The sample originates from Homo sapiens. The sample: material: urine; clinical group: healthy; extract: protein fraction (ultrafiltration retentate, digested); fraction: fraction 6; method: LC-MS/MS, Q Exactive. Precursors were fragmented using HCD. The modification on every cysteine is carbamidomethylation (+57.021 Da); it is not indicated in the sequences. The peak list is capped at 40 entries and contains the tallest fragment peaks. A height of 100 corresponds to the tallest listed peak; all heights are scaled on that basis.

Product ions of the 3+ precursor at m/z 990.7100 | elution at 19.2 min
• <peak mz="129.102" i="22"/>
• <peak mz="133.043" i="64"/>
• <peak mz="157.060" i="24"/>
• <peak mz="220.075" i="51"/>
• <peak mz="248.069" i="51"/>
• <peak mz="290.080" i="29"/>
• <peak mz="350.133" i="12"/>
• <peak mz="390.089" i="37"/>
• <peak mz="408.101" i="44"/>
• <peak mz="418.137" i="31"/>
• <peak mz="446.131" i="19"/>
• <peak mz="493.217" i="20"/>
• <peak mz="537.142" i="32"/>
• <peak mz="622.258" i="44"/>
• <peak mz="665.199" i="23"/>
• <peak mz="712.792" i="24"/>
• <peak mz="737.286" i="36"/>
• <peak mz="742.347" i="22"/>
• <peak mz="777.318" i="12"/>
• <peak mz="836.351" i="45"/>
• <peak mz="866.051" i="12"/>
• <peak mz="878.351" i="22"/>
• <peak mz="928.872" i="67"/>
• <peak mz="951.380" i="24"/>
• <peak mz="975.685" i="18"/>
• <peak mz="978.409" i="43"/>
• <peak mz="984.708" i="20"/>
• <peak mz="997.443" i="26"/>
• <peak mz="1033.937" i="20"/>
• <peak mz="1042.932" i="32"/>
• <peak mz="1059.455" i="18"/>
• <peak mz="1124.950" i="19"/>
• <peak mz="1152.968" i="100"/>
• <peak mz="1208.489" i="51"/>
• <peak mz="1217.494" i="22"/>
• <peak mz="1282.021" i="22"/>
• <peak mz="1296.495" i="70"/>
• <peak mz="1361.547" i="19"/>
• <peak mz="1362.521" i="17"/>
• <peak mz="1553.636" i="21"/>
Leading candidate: CSCEQ(+0.98)GYEVTSDEKGCQDVDECASR (prob. 85%); or CSCEQGYEVTSDEKGCQDVDECASR at M+1 (prob. 10%)
Theoretical neutral mass: 2969.1056 Da | Intensity explained: 79% | Cleavages seen: 16 of 24 | Species: Homo sapiens | Precursor neutral mass: 2969.108 Da
Peak assignments under the best match: a1 (133.043), a2 (220.075), b2 (248.069), int(CE) (290.080), int(Q(+0.98)GY) (350.133), b3-H2O (390.089), b3 (408.101), y4 (493.217), b4 (537.142), y5 (622.258), y12(2+) (712.792), y6 (737.286), y13(2+) (777.318), y7 (836.351), y15(2+) (878.351), y16(2+) (928.872), y8 (951.380), y17(2+) (978.409), p-H2O(3+) (984.708), y18-H2O(2+) (1033.937), y18(2+) (1042.932), y20(2+) (1152.968), y21-H2O(2+) (1208.489), y21(2+) (1217.494), y22(2+) (1282.021), y11 (1296.495), y13 (1553.636)